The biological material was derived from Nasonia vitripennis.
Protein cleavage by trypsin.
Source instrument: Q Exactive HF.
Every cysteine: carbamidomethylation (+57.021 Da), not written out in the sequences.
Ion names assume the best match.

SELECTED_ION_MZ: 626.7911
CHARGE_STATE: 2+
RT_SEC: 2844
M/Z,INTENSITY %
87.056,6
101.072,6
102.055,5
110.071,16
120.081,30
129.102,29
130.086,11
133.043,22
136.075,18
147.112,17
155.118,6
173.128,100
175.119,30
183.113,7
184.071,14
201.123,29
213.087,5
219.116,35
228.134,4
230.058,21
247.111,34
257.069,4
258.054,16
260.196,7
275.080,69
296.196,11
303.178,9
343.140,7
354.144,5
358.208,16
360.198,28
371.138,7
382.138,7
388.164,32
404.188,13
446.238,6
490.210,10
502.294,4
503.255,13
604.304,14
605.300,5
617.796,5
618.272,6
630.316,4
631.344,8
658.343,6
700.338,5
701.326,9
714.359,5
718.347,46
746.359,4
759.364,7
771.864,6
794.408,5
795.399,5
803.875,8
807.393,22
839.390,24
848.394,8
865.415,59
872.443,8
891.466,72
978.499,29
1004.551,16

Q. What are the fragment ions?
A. {"b(2)": 275.080, "y(7)": 865.415, "y(6)": 718.347, "b(3)": 388.164, "y(1)": 175.119, "immonium F": 120.081, "y(8)": 978.499, "a(1)": 133.043, "b(2)-NH3": 258.054, "y(5)": 604.304, "y(3)": 404.188, "y(4)": 503.255, "y(6)-NH3": 701.326, "y(7)-NH3": 848.394, "b(3)-NH3": 371.138, "parent-NH3 2+": 618.272, "immonium N": 87.056, "y(6)-H2O": 700.338, "b(2)-H2O": 257.069}

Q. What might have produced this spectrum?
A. CNLFNTVNDR
ID confidence: high

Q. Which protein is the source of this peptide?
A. Glycogen [starch] synthase (A0A7M7R231), residues 474 to 483; it is shared, with other genes numbering 2.

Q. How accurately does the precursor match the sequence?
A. The error is +0.8 ppm, given a calculated m/z of 626.7906.

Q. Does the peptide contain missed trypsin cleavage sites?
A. Count: 0.